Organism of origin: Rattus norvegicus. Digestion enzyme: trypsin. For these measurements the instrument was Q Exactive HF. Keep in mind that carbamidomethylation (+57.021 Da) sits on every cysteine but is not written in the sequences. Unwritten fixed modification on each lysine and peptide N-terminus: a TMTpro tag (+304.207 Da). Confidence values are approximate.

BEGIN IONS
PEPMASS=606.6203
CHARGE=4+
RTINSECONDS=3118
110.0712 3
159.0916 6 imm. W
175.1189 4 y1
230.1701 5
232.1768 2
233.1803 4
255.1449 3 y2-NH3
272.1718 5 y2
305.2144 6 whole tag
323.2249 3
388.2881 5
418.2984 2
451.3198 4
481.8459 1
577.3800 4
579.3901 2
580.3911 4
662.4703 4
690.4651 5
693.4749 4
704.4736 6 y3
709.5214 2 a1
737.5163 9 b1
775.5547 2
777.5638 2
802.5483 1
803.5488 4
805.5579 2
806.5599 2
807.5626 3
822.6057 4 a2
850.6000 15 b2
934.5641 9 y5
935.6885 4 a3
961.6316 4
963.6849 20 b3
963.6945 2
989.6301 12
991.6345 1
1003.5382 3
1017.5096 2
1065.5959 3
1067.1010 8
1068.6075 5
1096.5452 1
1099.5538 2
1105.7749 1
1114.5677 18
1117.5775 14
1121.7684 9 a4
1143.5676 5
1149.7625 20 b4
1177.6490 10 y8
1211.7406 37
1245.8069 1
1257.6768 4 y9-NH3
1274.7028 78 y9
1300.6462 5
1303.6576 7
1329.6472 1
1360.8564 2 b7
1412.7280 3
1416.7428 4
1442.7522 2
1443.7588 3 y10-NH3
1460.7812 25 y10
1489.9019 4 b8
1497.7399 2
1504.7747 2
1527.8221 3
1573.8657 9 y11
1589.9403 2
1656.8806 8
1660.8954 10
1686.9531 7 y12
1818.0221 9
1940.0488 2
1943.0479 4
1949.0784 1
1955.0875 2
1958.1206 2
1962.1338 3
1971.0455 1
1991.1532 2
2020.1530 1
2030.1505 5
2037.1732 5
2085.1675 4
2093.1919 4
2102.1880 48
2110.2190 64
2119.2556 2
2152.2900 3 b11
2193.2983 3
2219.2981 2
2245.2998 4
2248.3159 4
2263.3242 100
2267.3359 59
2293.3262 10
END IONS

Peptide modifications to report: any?
No, none to report.

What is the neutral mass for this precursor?
A neutral mass of 2422.452 Da follows from (m/z − 1.00728) × 4.

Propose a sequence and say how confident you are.
KIIWPGGETEKPR [very high, 99%]

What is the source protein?
Glutamate receptor ionotropic, NMDA 1 (Grin1, P35439), residues 378 to 390.